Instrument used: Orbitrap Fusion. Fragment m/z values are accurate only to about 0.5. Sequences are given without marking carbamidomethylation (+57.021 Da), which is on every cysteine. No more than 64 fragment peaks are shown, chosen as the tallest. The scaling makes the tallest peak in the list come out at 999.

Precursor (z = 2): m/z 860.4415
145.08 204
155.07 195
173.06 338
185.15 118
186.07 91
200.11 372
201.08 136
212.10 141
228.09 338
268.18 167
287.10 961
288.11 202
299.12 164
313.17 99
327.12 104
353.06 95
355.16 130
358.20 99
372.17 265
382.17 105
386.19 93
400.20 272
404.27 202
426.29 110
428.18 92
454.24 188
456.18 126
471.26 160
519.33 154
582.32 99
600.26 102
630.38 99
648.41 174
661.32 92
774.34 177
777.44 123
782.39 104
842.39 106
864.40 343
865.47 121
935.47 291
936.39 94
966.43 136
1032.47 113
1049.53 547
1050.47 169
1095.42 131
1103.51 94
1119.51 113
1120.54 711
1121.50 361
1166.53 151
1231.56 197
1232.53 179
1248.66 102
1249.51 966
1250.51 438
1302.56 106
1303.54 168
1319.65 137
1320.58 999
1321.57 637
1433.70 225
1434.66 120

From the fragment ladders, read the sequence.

The precursor at m/z 860.4415 with charge 2+ has a neutral mass of 1718.868 Da.

y series, C-terminal end first, starting from the mass of water plus a proton (19.018):
y 268.18: +249.16 = an open gap
y 404.27: +136.09 = an open gap
y 519.33: +115.06 = D
y 648.41: +129.08 = E
y 777.44: +129.03 = E
y 864.40: +86.96 = S
y 935.47: +71.07 = A
y 1049.53: +114.06 = N
y 1120.54: +71.01 = A
y 1249.51: +128.97 = E
y 1320.58: +71.07 = A
y 1433.70: +113.12 = L/I
MH+ - last y ion: 286.18 = an open gap

The b series goes from the N-terminus, and its starting value is a proton (1.007):
b2 173.06: +172.05 = a gap, perhaps A + T, or D + G
b3 287.10: +114.04 = N
b4 400.20: +113.10 = L/I
b5 471.26: +71.06 = A
b6 600.26: +129.00 = E

From these steps alone: (172.05 Da)NLAEANASEED(136.09 Da)(249.16 Da). Each L may be isoleucine.

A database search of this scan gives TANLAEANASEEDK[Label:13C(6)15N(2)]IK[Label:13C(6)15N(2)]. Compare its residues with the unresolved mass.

172.05: TA, 172.085 by calculation
136.09: K[Label:13C(6)15N(2)], 136.109 by calculation
249.16: IK[Label:13C(6)15N(2)], 249.193 by calculation
Peptide mass: 1718.866 Da (calculated).

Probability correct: 99%
Assigned peaks: 145.08 is a2, 155.07 is y1 or b2-H2O, 173.06 is b2, 268.18 is y2, 287.10 is b3, 372.17 is a4, 382.17 is b4-H2O, 386.19 is y3-H2O, 400.20 is b4, 404.27 is y3, 454.24 is b5-NH3, 471.26 is b5, 519.33 is y4, 582.32 is b6-H2O, 600.26 is b6, 630.38 is y5-H2O, 648.41 is y5, 774.34 is y14²⁺ or b15-H2O²⁺, 777.44 is y6, 864.40 is y7, 865.47 is y7 isotope, 935.47 is y8, 936.39 is y8 isotope, 1032.47 is y9-NH3, 1049.53 is y9, 1050.47 is y9 isotope, 1103.51 is y10-NH3, 1120.54 is y10, 1121.50 is y10 isotope, 1231.56 is y11-H2O, 1249.51 is y11, 1250.51 is y11 isotope, 1302.56 is y12-H2O, 1320.58 is y12, 1321.57 is y12 isotope, 1433.70 is y13